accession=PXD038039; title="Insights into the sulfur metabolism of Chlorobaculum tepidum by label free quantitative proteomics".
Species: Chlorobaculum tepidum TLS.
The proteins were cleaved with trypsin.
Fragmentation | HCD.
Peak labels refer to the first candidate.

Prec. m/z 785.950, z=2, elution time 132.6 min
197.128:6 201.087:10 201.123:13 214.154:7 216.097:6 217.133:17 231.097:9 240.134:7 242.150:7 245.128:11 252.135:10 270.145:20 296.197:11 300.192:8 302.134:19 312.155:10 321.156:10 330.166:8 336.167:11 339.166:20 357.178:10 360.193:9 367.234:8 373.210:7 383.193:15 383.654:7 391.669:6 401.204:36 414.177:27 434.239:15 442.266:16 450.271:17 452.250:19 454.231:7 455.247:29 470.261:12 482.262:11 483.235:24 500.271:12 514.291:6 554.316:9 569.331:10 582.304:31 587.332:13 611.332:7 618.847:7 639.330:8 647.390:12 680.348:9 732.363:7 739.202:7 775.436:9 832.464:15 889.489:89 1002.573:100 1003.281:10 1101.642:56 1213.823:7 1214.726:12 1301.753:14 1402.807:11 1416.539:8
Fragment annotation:
197.128,int(PV)
201.123,int(SL)
242.150,a3
252.135,b3-H2O
270.145,b3
300.192,int(SLV)
339.166,b4-H2O
357.178,b4
360.193,int(PVY)
373.210,int(ATSL)
434.239,y3-NH3
442.266,a5
452.250,b5-H2O
470.261,b5
569.331,b6
647.390,y5
832.464,y8
889.489,y9
1002.573,y10
1101.642,y11
1214.726,y12
1301.753,y13
1402.807,y14
Proposed sequence: PATSLVLGGGAPVYIR, confident
Modified residues: none; Elemental formula: C72H119N19O20; Matched intensity: 51%; Bonds covered: 8 of 15; Neutral mass: 1569.885 Da